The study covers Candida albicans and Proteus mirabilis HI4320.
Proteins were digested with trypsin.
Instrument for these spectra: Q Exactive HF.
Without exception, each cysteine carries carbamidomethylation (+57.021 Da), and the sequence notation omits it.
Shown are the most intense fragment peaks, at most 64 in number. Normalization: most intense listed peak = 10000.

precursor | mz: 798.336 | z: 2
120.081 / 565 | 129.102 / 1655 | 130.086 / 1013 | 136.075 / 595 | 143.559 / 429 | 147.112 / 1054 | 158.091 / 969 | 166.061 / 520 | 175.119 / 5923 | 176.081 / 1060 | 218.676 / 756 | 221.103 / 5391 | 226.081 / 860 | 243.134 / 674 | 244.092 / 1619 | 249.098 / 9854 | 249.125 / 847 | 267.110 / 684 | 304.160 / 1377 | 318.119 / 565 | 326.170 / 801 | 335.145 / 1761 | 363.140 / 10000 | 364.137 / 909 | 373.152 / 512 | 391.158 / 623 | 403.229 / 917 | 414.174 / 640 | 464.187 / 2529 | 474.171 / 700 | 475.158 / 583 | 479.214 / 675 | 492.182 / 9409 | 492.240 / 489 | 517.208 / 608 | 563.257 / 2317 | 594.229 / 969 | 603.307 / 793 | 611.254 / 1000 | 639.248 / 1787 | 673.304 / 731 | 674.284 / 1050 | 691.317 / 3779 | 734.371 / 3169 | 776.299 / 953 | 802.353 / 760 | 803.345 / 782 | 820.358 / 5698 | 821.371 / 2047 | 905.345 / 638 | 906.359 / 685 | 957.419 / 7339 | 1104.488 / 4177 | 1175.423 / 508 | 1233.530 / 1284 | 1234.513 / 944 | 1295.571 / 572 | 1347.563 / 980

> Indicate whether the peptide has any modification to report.
Yes (cyclisation to pyroglutamate on the N-terminus).

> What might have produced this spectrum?
[Gln->pyro-Glu]-QHNEFHEQCVER (99%)

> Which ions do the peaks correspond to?
y1 175.12
y2 304.16
y3 403.23
y4 563.26
y5 691.32
y6 820.36
y7 957.42
y7^2 479.21
y8 1104.49
y9 1233.53
y10 1347.56
y10^2 674.28
b2 249.10
b3 363.14
b4 492.18
b5 639.25
b6 776.30
b7 905.35
b8^2 517.21
y1-17 158.09
y5-18 673.30
y6-18 802.35
b4-18 474.17
b4-17 475.16
b9-18 1175.42
a2 221.10
a3 335.15
a4 464.19
a5 611.25
internal NE-18 226.08
internal NE 244.09
internal NEF-18 373.15
internal NEF 391.16
internal EFH 414.17
imm. F 120.08

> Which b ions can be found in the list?
b2, b3, b4, b5, b6, b7 and b8.